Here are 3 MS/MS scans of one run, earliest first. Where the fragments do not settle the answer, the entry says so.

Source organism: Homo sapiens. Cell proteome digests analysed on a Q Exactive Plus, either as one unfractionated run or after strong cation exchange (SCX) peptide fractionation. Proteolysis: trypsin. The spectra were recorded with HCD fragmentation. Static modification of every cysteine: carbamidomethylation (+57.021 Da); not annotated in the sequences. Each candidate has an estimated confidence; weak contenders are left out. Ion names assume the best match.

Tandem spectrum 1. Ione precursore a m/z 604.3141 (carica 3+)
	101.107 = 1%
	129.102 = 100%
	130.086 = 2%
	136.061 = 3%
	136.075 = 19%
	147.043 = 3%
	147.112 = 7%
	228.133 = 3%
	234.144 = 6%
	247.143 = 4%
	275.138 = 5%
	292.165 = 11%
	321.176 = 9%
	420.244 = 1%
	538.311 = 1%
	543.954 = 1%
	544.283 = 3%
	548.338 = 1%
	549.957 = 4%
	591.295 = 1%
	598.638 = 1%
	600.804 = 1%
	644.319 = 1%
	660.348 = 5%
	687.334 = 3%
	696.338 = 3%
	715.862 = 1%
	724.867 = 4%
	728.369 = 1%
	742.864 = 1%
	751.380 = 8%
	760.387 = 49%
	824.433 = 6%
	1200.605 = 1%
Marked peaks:
101.107 → immonium K
129.102 → y1-H2O
130.086 → y1-NH3
136.075 → immonium Y
147.112 → y1
234.144 → y2
275.138 → b2-NH3
292.165 → b2
321.176 → y3
420.244 → y4
538.311 → y9++
548.338 → y5
549.957 → y14+++
598.638 → precursor-NH3+++
660.348 → y11++
715.862 → y12-H2O++
724.867 → y12++
751.380 → y13-H2O++
760.387 → y13++
824.433 → y14++
Rank 1: YKAEDEKQRDKVSSK (99%)

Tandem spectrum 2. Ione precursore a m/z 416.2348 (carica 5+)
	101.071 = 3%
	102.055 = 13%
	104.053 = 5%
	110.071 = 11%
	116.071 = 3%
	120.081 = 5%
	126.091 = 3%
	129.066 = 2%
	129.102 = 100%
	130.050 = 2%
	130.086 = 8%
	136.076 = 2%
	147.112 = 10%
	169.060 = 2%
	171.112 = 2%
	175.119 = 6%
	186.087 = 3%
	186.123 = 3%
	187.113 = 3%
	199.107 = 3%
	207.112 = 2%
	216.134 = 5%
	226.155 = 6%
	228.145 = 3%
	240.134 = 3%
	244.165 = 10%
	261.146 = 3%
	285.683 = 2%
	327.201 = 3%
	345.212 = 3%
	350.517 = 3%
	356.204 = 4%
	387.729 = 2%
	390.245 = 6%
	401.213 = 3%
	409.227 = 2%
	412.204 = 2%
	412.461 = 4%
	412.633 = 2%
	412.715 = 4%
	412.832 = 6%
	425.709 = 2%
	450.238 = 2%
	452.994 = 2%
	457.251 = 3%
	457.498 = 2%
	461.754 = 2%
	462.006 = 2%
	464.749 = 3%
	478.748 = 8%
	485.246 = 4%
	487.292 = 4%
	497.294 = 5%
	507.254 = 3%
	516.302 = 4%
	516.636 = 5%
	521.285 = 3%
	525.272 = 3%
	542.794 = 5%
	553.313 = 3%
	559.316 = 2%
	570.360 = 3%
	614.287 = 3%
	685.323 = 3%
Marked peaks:
101.071 → immonium Q
102.055 → immonium E
120.081 → immonium F
129.102 → y1-H2O
130.086 → y1-NH3
147.112 → y1
199.107 → b2-NH3
216.134 → b2
226.155 → y2-H2O
244.165 → y2
285.683 → y5++
327.201 → y3-H2O
345.212 → y3
401.213 → b4
412.633 → precursor-NH3^5
412.832 → precursor-NH3^5 iso1
487.292 → y12+++
516.302 → y13+++
516.636 → y13+++ iso1
559.316 → y14+++
570.360 → y5
Rank 1: SKGQESFKKQEKTPKTPK selected as M+1 (90%)

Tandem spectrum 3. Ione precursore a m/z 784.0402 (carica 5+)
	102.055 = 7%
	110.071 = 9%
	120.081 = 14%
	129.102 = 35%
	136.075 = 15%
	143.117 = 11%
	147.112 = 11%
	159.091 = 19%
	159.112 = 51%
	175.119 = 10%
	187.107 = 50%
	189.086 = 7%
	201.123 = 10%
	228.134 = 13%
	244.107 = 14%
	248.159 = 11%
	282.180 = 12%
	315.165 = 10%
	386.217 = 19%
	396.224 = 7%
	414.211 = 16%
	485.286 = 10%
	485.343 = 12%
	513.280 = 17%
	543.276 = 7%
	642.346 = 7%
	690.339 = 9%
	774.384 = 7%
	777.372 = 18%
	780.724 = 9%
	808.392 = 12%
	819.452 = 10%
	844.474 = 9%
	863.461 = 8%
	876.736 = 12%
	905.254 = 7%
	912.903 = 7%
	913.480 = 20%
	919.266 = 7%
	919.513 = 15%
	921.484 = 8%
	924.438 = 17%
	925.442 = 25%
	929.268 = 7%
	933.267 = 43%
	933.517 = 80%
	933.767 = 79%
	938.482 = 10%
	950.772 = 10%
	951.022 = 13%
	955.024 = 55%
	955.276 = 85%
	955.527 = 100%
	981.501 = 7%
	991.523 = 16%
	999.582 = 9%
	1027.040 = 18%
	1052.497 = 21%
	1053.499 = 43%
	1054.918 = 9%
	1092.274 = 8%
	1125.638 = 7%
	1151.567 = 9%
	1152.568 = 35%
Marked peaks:
102.055 → immonium E
110.071 → immonium H
129.102 → y1-H2O
147.112 → y1
159.112 → a2
187.107 → b2
228.134 → internal GGL
315.165 → internal NLS
396.224 → b5-H2O
485.343 → y4
543.276 → b6
642.346 → b7
999.582 → y18++
1092.274 → y29+++
Rank 1: VSGGLEVLAEKCPNLTHLNLSGNKIKDLSTIEPLKK (60%)